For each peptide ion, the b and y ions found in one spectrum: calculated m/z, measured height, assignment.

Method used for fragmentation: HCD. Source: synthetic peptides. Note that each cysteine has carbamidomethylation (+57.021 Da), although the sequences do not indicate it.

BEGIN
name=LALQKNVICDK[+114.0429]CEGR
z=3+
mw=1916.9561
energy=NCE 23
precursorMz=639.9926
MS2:
175.119,30 [y1+]
185.128,310 [b2+]
232.140,130 [y2+]
298.213,70 [b3+]
361.183,60 [y3+]
382.179,110 [y5++]
384.242,110 [b7++]
426.271,70 [b4+]
439.693,90 [y6++]
440.784,40 [b8++]
519.708,450 [y7++]
520.800,30 [b9++]
521.214,230 [y4+]
554.366,30 [b5+]
576.250,210 [y8++]
578.313,20 [b10++]
625.784,40 [y9++]
668.409,60 [b6+]
682.806,110 [y10++]
699.382,90 [b11++]
746.853,320 [y11++]
763.352,100 [y5+]
767.477,390 [b7+]
779.397,30 [b12++]
810.883,470 [y12++]
843.919,80 [b13++]
867.425,999 [y13++]
878.378,210 [y6+]
880.561,210 [b8+]
902.943,310 [y14++]
1038.409,440 [y7+]
1040.592,30 [b9+]
1151.493,50 [y8+]
1155.619,40 [b10+]
END

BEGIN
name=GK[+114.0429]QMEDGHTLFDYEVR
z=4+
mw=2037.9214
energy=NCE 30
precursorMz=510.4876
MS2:
175.119,340 [y1+]
214.616,30 [b3++]
274.187,969 [y2+]
283.650,140 [y4++]
300.167,380 [b2+]
403.230,999 [y3+]
414.698,40 [y6++]
428.225,529 [b3+]
549.735,210 [b9++]
559.266,120 [b4+]
566.293,819 [y4+]
590.293,110 [y9++]
606.277,250 [b10++]
618.804,80 [y10++]
676.318,280 [y11++]
679.812,60 [b11++]
681.320,539 [y5+]
737.325,370 [b12++]
740.839,310 [y12++]
806.359,200 [y13++]
828.389,310 [y6+]
941.473,160 [y7+]
1042.520,200 [y8+]
1098.463,30 [b9+]
END

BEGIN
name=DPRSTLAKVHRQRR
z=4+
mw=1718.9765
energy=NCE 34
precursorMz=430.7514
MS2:
175.119,583 [y1+]
284.507,166 [y6+++]
327.206,250 [y7+++]
350.885,416 [y8+++]
376.723,333 [y5++]
426.257,833 [y6++]
490.305,749 [y7++]
525.823,999 [y8++]
557.268,83 [b5+]
582.365,83 [y9++]
END

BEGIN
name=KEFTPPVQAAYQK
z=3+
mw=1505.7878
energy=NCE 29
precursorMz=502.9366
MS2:
147.113,90 [y1+]
255.140,20 [y4++]
258.145,120 [b2+]
275.171,140 [y2+]
290.658,40 [y5++]
302.160,500 [b5++]
350.687,410 [b6++]
354.687,70 [y6++]
400.221,40 [b7++]
405.213,30 [b3+]
438.235,250 [y3+]
452.748,40 [y8++]
464.250,70 [b8++]
499.769,80 [b9++]
501.274,260 [y9++]
506.261,739 [b4+]
509.272,370 [y4+]
535.287,10 [b10++]
580.309,839 [y5+]
603.314,999 [b5+]
700.366,30 [b6+]
708.367,889 [y6+]
799.435,450 [b7+]
807.436,170 [y7+]
904.489,110 [y8+]
927.493,30 [b8+]
END

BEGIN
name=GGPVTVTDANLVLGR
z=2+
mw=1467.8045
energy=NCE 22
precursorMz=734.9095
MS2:
175.119,30 [y1+]
212.103,70 [b3+]
232.140,170 [y2+]
311.171,210 [b4+]
345.224,180 [y3+]
412.219,260 [b5+]
444.293,130 [y4+]
511.287,220 [b6+]
579.828,50 [y11++]
612.335,70 [b7+]
671.420,80 [y6+]
677.888,280 [y13++]
742.457,140 [y7+]
857.484,290 [y8+]
912.442,50 [b10+]
958.532,999 [y9+]
1025.526,70 [b11+]
1057.600,470 [y10+]
1158.648,709 [y11+]
1237.679,90 [b13+]
1257.716,40 [y12+]
END

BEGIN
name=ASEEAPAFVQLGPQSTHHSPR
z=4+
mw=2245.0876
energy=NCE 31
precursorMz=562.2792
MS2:
159.076,70 [b2+]
175.119,30 [y1+]
248.635,10 [y4++]
272.172,110 [y2+]
317.164,40 [y5++]
349.509,60 [y9+++]
359.204,190 [y3+]
368.516,50 [y10+++]
411.204,50 [y7++]
417.162,60 [b4+]
475.234,40 [y8++]
488.199,100 [b5+]
496.263,160 [y4+]
523.760,390 [y9++]
552.271,999 [y10++]
585.251,50 [b6+]
586.973,100 [y16+++]
608.813,569 [y11++]
610.652,10 [y17+++]
633.322,110 [y5+]
656.289,130 [b7+]
672.842,180 [y12++]
722.376,130 [y13++]
734.369,60 [y6+]
795.910,60 [y14++]
803.357,270 [b8+]
821.401,160 [y7+]
831.429,60 [y15++]
879.955,60 [y16++]
902.425,60 [b9+]
949.460,40 [y8+]
1030.484,40 [b10+]
1046.513,30 [y9+]
1103.534,60 [y10+]
1216.618,10 [y11+]
END

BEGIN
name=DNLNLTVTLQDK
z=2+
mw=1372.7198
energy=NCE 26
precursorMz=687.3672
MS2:
147.113,20 [y1+]
230.077,789 [b2+]
262.140,130 [y2+]
343.161,230 [b3+]
390.198,130 [y3+]
457.204,240 [b4+]
503.282,130 [y4+]
516.290,10 [y9++]
570.288,230 [b5+]
572.832,50 [y10++]
604.330,470 [y5+]
671.336,50 [b6+]
703.398,370 [y6+]
770.404,20 [b7+]
804.446,999 [y7+]
871.452,20 [b8+]
917.530,470 [y8+]
984.536,10 [b9+]
1031.573,669 [y9+]
1144.657,140 [y10+]
END

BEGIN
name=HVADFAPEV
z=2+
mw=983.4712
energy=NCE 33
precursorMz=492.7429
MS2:
118.086,190 [y1+]
237.135,370 [b2+]
247.129,140 [y2+]
308.172,80 [b3+]
321.156,10 [b6++]
344.182,559 [y3+]
423.199,240 [b4+]
570.267,480 [b5+]
641.304,999 [b6+]
867.400,90 [b8+]
END